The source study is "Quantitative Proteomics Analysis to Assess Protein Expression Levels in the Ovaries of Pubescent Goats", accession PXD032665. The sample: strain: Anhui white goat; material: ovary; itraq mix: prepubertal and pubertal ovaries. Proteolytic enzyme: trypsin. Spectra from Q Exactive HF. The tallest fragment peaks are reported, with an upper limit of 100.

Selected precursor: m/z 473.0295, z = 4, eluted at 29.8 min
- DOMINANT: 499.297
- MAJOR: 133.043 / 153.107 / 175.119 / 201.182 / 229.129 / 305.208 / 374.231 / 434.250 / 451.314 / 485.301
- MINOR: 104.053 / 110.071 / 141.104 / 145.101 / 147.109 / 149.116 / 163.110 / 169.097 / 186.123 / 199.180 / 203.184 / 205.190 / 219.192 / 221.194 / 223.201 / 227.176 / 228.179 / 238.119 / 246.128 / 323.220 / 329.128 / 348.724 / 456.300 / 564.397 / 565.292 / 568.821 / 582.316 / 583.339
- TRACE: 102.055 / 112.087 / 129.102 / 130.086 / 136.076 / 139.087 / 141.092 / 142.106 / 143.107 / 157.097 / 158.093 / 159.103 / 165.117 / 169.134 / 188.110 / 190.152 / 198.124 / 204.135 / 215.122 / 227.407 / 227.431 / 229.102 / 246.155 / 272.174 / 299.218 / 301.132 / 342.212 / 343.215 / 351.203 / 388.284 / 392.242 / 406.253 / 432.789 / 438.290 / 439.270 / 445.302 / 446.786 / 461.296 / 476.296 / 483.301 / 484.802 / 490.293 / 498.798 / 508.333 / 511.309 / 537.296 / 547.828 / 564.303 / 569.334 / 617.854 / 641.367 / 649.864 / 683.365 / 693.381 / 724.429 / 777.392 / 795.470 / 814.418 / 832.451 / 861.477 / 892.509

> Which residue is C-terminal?
Lysine [K].

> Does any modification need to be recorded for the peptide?
Yes. Modification list: an iTRAQ 8-plex tag on the N-terminus, an iTRAQ 8-plex tag on K3, carbamidomethylation on C6 and an iTRAQ 8-plex tag on K8.

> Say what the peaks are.
y1 +K[+304.2054] 451.314; y2 +I 564.397; y3 +C[+57.0215] 724.429; y4 +A 795.470; y5 +P 892.509; b1 +[+304.2054]-E 434.250; b2 +M 565.292; b3++ +K[+304.2054] 499.297; b4++ +P 547.828; b5++ +A 583.339; b3-H2O++ 490.293; a1 406.253; a2 537.296; imm(E) 102.055; imm(M) 104.053; imm(C(cam)) 133.043; tag ion 305.208

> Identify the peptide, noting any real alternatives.
[+304.2054]-EMK[+304.2054]PAC[+57.0215]IK[+304.2054]
ID confidence: 0.99

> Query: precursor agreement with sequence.
Calculated m/z: 473.0333; error: -8.1 ppm.

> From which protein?
Ras homolog gene family member T1 (A0A8C2S5H6), residues 174 to 181; it is shared, with other genes numbering 9.

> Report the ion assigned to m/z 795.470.
For m/z 795.470, the assignment is y4: the last 4 residues (ACIK), charge 1+.